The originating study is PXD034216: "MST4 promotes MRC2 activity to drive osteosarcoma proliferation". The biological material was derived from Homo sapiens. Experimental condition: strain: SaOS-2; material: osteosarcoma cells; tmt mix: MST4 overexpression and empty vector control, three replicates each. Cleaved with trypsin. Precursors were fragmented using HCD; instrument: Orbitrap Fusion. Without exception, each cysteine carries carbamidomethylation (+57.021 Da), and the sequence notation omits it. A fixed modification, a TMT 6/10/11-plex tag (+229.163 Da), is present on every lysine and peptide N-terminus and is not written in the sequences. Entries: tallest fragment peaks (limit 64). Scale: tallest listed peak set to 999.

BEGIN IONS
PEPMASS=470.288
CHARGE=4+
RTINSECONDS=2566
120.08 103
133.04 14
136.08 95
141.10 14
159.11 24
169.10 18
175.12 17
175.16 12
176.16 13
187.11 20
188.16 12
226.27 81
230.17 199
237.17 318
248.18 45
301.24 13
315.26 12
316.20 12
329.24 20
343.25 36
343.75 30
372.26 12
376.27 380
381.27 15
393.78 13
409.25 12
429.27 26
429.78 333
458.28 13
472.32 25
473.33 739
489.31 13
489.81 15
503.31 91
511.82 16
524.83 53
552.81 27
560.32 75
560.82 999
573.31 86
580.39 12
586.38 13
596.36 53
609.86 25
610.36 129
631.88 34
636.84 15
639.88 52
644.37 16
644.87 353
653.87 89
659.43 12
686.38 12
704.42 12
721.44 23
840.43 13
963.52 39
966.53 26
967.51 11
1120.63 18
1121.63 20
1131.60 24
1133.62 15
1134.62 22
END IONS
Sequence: VKGDFDVSVPK [firm, 99%]
Cleavages seen: 10 of 10
Protein match: Neuroblast differentiation-associated protein AHNAK (AHNAK, Q09666)
Measured neutral mass: 1877.123 Da
Order not shown by the fragments: none
Ions assigned: 120.08 is imm F, 159.11 is internal VS-28, 169.10 is internal VS-18, 187.11 is internal VS, 230.17 is whole tag, 237.17 is y_2^2, 301.24 is a_1, 329.24 is b_1, 343.75 is b_2^2, 372.26 is b_3^2, 376.27 is y_1, 429.78 is b_4^2, 473.33 is y_2, 503.31 is b_5^2, 560.82 is b_6^2, 610.36 is b_7^2, 644.87 is b_8-18^2, 653.87 is b_8^2, 659.43 is y_4, 1120.63 is b_6, 1121.63 is b_6 iso1